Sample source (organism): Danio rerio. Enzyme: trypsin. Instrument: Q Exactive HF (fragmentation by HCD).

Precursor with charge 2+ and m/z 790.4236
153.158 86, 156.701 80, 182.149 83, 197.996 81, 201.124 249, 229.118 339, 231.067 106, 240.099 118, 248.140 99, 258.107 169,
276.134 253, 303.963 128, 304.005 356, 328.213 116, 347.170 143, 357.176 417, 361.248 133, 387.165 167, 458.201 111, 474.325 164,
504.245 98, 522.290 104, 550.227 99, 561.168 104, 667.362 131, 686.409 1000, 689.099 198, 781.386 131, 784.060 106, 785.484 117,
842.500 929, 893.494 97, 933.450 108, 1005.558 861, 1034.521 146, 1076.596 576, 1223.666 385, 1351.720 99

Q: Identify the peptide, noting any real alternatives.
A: VEQFAYGVPDLTLK
Confidence: almost certain, 99%

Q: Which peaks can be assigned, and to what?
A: a2 at 201.124 | b2 at 229.118 | internal-EQ-18 at 240.099 | internal-QF-28 at 248.140 | internal-EQ at 258.107 | internal-QF at 276.134 | internal-QFA at 347.170 | b3 at 357.176 | y3 at 361.248 | y4 at 474.325 | b4 at 504.245 | y12-18^2 at 667.362 | y6 at 686.409 | y7 at 785.484 | y8 at 842.500 | y9 at 1005.558 | y10 at 1076.596 | y11 at 1223.666 | y12 at 1351.720

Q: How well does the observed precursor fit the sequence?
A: Computed m/z 790.4220, giving +2.1 ppm error.

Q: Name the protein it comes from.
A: P-type phospholipid transporter (abca4b, F1R045), residues 188 to 201.

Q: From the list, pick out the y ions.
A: y3, y4, y6, y7, y8, y9, y10, y11 and y12.

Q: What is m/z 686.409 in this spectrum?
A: The peak at m/z 686.409 is the ion y6, which here means the last 6 residues (PDLTLK), charge 1+.